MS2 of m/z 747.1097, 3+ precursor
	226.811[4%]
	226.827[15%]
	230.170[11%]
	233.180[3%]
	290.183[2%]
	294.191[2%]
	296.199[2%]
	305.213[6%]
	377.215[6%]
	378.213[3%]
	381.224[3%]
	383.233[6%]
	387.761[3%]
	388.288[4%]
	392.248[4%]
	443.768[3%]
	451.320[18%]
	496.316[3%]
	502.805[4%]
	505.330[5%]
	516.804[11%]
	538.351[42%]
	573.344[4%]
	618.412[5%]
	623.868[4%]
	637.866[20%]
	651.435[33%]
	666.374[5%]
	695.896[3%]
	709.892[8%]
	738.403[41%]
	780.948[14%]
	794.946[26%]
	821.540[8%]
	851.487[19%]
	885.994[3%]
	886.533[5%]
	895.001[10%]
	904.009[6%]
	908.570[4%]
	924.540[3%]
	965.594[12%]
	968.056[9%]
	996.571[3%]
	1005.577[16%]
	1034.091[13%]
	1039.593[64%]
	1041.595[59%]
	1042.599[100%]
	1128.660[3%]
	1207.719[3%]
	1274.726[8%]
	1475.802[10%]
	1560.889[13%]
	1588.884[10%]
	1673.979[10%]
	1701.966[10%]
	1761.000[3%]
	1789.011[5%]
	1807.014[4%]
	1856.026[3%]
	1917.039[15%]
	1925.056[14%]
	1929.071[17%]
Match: (+304.21)-SLLREEIEGSGILSK(+304.21)
Est. probability: 0.99
Close rivals: none
Mods: a TMTpro tag on the N-terminus and a TMTpro tag on K15
Calculated monoisotopic mass: 2238.3080 Da
Error: -0.3 ppm
Bonds covered: 13 of 14
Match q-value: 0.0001
Precursor neutral mass: 2238.307 Da
Order not fixed by the main ion series: none
Fragment assignments:
ion	m/z
y2	538.351
b11(2+)	738.403
y3	651.435
b12(2+)	794.946
b8(2+)	637.866
b13(2+)	851.487
y1	451.320
a12	1560.889
y7	965.594
b6(2+)	516.804
b13	1701.966
b12	1588.884
b11	1475.802
a13	1673.979
b14(2+)	895.001
b8	1274.726
y5	821.540
b10(2+)	709.892
whole tag	305.213
b9(2+)	666.374
b2	505.330
b14	1789.011
b5-NH3	886.533
b3	618.412
b1	392.248
b7(2+)	573.344
y6	908.570
b5-NH3(2+)	443.768
b4(2+)	387.761
b7-NH3	1128.660
y9	1207.719
a14	1761.000
y14(2+)	924.540
b14-H2O(2+)	885.994

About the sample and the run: Peptides were produced with trypsin as the protease. Analysis was carried out on Orbitrap Fusion Lumos.